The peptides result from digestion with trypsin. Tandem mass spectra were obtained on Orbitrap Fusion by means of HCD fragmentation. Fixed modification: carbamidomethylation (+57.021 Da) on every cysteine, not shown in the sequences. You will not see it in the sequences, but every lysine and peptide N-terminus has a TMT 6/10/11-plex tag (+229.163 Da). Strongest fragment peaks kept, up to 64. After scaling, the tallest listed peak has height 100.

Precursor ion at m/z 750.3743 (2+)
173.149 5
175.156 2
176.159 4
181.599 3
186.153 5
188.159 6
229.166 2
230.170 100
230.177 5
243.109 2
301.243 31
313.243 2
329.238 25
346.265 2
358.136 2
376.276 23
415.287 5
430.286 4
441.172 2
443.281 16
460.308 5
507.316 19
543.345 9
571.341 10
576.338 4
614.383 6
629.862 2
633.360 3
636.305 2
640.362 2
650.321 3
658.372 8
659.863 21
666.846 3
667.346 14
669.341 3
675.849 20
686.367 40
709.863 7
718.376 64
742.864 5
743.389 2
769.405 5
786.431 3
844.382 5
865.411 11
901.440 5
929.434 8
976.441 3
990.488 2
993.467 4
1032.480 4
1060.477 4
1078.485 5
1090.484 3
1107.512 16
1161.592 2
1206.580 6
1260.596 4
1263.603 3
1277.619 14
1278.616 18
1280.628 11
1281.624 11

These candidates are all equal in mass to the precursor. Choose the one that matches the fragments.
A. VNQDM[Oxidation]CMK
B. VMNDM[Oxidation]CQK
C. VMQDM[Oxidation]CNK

VNQDM[Oxidation]CMK, choice A.

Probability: 99%
Explained peaks:
ion	m/z
y1	376.276
y2	507.316
y3	667.346
b1	329.238
b2	443.281
b3	571.341
b4	686.367
y3-NH3	650.321
y5-CH4SO	865.411
y6-CH4SO	993.467
y7-CH4SO	1107.512
b4-NH3	669.341
b5-CH4SO	769.405
b6-CH4SO	929.434
b7-CH4SO	1060.477
a1	301.243
a2	415.287
a3	543.345
a4	658.372
precursor-CH4SO(2+)	718.376
internal-NQD	358.136
cleaved tag	230.170